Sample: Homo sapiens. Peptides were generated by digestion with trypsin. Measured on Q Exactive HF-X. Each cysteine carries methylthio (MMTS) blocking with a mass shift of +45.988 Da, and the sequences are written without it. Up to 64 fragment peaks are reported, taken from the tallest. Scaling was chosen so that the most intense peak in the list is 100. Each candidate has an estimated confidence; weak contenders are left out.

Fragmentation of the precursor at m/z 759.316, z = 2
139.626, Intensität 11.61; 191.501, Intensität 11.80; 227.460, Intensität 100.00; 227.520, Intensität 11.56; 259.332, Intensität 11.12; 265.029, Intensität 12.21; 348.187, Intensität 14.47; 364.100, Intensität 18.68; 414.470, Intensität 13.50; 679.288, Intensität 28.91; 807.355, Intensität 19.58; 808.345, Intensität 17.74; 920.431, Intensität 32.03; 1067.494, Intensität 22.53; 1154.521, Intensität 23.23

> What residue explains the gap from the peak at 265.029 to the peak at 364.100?
The residue matching the gap of 99.071 is valine (V), residue mass 99.068.

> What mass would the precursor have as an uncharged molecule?
(m/z − 1.00728) × 2 = 1516.617 Da.

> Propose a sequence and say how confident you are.
CDVSFLQSEDGSGK, 0.99

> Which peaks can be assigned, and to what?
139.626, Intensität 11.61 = unassigned; 191.501, Intensität 11.80 = unassigned; 227.460, Intensität 100.00 = unassigned; 227.520, Intensität 11.56 = unassigned; 259.332, Intensität 11.12 = unassigned; 265.029, Intensität 12.21 = b2; 348.187, Intensität 14.47 = y4; 364.100, Intensität 18.68 = b3; 414.470, Intensität 13.50 = unassigned; 679.288, Intensität 28.91 = y7; 807.355, Intensität 19.58 = y8; 808.345, Intensität 17.74 = unassigned; 920.431, Intensität 32.03 = y9; 1067.494, Intensität 22.53 = y10; 1154.521, Intensität 23.23 = y11

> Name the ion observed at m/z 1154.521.
m/z 1154.521, ion y11, the last 11 residues (SFLQSEDGSGK), charge 1+.

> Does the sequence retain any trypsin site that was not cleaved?
It has none.

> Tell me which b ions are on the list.
b2 and b3.